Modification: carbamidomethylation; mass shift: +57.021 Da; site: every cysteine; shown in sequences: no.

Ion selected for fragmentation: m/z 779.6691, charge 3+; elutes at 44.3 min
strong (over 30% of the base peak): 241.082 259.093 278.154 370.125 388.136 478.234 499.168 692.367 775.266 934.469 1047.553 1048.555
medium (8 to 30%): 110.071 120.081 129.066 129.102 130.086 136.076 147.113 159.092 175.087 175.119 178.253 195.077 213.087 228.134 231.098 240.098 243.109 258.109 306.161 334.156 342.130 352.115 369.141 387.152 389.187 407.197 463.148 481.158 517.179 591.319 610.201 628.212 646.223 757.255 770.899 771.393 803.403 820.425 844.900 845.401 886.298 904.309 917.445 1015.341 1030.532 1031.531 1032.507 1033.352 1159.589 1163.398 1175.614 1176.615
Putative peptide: EEEEEEEEEQLNQTLAEMK (confidence 99%)
Share of listed intensity explained: 78% | Bond coverage: 17 of 18 | Measured neutral mass: 2335.985 Da
Explained peaks: 129.102 y1-H2O+, 130.086 y1-NH3+, 147.113 y1+, 228.134 internal-LN, 231.098 a2+, 240.098 internal-EQ-H2O, 241.082 b2-H2O+, 243.109 internal-NQ, 258.109 internal-EQ, 259.093 b2+, 278.154 y2+, 369.141 internal-EEQ-H2O, 370.125 b3-H2O+, 387.152 internal-EEQ, 388.136 b3+, 389.187 y3-H2O+, 407.197 y3+, 478.234 y4+, 499.168 b4-H2O+, 517.179 b4+, 591.319 y5+, 628.212 b5-H2O+, 646.223 b5+, 692.367 y6+, 757.255 b6-H2O+, 775.266 b6+, 803.403 y7-NH3+, 820.425 y7+, 886.298 b7-H2O+, 904.309 b7+, 917.445 y8-NH3+, 934.469 y8+, 1015.341 b8-H2O+, 1030.532 y9-NH3+, 1031.531 y9-NH3+ isotope, 1033.352 b8+, 1047.553 y9+, 1048.555 y9+ isotope, 1175.614 y10+, 1176.615 y10+ isotope

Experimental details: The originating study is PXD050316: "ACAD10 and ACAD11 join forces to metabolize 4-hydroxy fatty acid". Sample species: Homo sapiens. Recorded for this sample: material: cell lysate affinity pull-down; extract: anti-HA pull-down. Peptides were produced with trypsin as the protease. The fragmentation method was HCD, and the measurements were made on Orbitrap Fusion Lumos.